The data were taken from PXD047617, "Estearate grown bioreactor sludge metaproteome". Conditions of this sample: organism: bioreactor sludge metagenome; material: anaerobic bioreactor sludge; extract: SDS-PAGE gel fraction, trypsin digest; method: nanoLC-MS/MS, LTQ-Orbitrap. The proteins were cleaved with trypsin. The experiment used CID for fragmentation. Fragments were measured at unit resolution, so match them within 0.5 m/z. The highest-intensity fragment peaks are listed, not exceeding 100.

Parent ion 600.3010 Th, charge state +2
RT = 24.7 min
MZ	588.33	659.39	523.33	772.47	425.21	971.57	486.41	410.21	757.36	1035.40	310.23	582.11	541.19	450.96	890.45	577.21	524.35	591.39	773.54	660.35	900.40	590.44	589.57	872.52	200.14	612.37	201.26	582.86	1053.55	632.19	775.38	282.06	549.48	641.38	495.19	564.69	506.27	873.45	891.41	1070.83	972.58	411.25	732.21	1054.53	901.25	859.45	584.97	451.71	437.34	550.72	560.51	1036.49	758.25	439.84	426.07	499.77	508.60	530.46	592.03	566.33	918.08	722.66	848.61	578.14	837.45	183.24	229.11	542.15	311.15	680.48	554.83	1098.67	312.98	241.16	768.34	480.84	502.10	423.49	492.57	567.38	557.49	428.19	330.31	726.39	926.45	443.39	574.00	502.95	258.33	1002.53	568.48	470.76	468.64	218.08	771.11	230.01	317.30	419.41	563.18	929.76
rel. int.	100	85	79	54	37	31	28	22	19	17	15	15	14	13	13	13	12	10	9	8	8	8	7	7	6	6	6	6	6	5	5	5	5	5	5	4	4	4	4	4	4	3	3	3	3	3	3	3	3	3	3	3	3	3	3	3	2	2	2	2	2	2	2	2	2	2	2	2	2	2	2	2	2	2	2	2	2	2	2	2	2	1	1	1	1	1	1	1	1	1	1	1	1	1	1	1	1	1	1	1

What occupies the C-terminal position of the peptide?
K, lysine.

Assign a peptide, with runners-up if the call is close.
EVAQLAYDYK
Est. probability: 0.99

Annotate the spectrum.
310.23 (y2), 410.21 (b4-H2O), 425.21 (y3), 426.07 (y3 13C), 450.96 (y7²⁺), 486.41 (y8²⁺), 523.33 (b5-H2O), 588.33 (y4), 591.39 (p-H2O²⁺), 612.37 (b6), 641.38 (y5-H2O), 659.39 (y5), 660.35 (y5 13C), 757.36 (b7-H2O), 758.25 (b7-H2O 13C), 772.47 (y6), 773.54 (y6 13C), 775.38 (b7), 872.52 (b8-H2O), 890.45 (b8), 891.41 (b8 13C), 900.40 (y7), 901.25 (y7 13C), 971.57 (y8), 972.58 (y8 13C), 1035.40 (b9-H2O)

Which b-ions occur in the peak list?
b6, b7 and b8.

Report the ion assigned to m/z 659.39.
The identity of the m/z 659.39 peak is y5: the last 5 residues (AYDYK), charge 1+.

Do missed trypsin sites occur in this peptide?
None were missed.